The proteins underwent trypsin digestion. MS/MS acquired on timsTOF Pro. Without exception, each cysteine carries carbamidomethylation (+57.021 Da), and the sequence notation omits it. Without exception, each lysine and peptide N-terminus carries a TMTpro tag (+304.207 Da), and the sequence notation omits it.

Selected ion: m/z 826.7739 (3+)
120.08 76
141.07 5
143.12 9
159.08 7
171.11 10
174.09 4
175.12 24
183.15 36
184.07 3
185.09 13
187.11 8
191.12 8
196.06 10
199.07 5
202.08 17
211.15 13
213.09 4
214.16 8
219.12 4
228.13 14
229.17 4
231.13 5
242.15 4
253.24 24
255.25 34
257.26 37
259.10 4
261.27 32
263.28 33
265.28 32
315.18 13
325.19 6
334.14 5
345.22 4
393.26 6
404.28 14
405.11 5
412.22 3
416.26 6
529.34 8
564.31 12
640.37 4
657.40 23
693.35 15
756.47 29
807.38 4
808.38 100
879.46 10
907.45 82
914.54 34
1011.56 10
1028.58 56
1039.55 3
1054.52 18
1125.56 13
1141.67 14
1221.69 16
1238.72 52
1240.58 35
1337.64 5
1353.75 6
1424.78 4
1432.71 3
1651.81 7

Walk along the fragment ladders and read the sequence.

The precursor's neutral mass is 2477.300 Da, given m/z 826.7739 and charge 3+.

Here is the y series, read from the C-terminus and starting from water plus a proton (19.018):
y1 175.12: +156.10 = R
y3 345.22: +170.10 = maybe A + V, or G + L/I; order not shown
y4 416.26: +71.04 = A
y5 529.34: +113.08 = L/I
y6 657.40: +128.06 = Q
y7 756.47: +99.07 = V
y9 914.54: +158.07 = maybe A + S, or G + T; order not shown
y10 1028.58: +114.04 = N
y11 1141.67: +113.09 = L/I
y12 1238.72: +97.05 = P
y13 1353.75: +115.03 = D
y14 1424.78: +71.03 = A
Last y -> MH+ (whole peptide): 1053.53 = a gap that this step does not resolve

Reading the b ions from the N-terminus, with a proton (1.007) as the start:
b1 404.28: +403.27 = V with the terminal +304.21
b2 564.31: +160.03 = C(+57.02)
b3 693.35: +129.04 = E
b4 808.38: +115.03 = D
b5 907.45: +99.07 = V
b6 1054.52: +147.07 = F
b7 1125.56: +71.04 = A
b8 1240.58: +115.02 = D
b9 1337.64: +97.06 = P
b(n) 1651.81: +314.17 = a gap that this step does not resolve

Joining the ladders at b 1651.81 and y 914.54: 87.04 = S
Joining the ladders at b 1651.81 and y 756.47: 71.03 = A

That gives VCEDVFADPLNSAVQLA[170.10 Da]R; these steps do not settle the rest. Leu and Ile weigh the same, so both are written L.

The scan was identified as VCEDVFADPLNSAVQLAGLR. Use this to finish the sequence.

170.10 Da is GL, whose residues add up to 170.106.
Calculated mass 2477.291 Da; observed 2477.300 Da.

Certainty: almost certain, 99%
Peak identities: b4 808.38, b5 907.45, imm(F) 120.08, y10 1028.58, y12 1238.72, internal PL-CO 183.15, b8 1240.58, y9 914.54, y7 756.47, y1 175.12, y6 657.40, b6 1054.52, internal NS 202.08, y12-NH3 1221.69, b3 693.35, b1 404.28, y11 1141.67, internal LN 228.13, internal PL 211.15, b7 1125.56, b2 564.31, a5 879.46, internal AV 171.11, y10-NH3 1011.56, internal AV-CO 143.12, y5 529.34, internal QL-CO 214.16, b12 1651.81, y13 1353.75, internal PLN 325.19, y4 416.26, internal FAD 334.14, internal CED 405.11, b9 1337.64, y14 1424.78, y3 345.22, y6-NH3 640.37, internal QL 242.15, internal NS-H2O 184.07, internal PLNS 412.22, b10-H2O 1432.71